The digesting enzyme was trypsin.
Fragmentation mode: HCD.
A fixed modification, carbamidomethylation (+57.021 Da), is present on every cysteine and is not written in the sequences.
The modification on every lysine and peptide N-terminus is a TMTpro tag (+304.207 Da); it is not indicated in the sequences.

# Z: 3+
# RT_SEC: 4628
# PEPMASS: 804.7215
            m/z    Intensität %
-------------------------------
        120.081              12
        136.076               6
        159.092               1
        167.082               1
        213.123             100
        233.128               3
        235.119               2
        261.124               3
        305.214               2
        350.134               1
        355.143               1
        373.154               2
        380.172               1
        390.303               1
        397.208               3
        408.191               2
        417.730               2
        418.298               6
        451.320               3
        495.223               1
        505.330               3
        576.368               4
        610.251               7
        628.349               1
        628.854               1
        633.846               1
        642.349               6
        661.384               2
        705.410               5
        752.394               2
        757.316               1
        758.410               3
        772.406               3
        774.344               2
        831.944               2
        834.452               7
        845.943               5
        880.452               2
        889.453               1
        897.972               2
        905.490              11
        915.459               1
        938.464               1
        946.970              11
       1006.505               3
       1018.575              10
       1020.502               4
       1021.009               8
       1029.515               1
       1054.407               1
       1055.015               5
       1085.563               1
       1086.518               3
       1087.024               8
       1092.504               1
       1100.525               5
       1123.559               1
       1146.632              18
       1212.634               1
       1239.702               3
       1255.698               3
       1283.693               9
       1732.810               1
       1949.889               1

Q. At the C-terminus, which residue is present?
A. P = proline.

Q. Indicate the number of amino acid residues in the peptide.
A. Residue count: 18.

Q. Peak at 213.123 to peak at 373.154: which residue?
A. The distance between the peaks is 160.031, which fits the residue mass of cysteine (C) with carbamidomethylation, 160.031.

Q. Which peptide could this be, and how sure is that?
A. ISAEEALQHPYFSDFCPP, near certain

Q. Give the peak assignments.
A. 120.081 is immonium F | 136.076 is immonium Y | 213.123 is y2 | 233.128 is internal PY-CO | 235.119 is internal HP | 261.124 is internal PY | 305.214 is tag ion | 350.134 is internal FSD | 355.143 is y3-H2O | 373.154 is y3 | 390.303 is a1 | 408.191 is internal PYF | 418.298 is b1 | 495.223 is internal PYFS | 505.330 is b2 | 576.368 is b3 | 610.251 is internal PYFSD | 642.349 is b9 2+ | 705.410 is b4 | 757.316 is internal PYFSDF | 772.406 is b11 2+ | 834.452 is b5 | 845.943 is b12 2+ | 880.452 is b13-H2O 2+ | 889.453 is b13 2+ | 905.490 is b6 | 938.464 is b14-NH3 2+ | 946.970 is b14 2+ | 1018.575 is b7 | 1020.502 is b15 2+ | 1021.009 is b15 2+ M+1 | 1100.525 is b16 2+ | 1146.632 is b8 | 1255.698 is a9 | 1283.693 is b9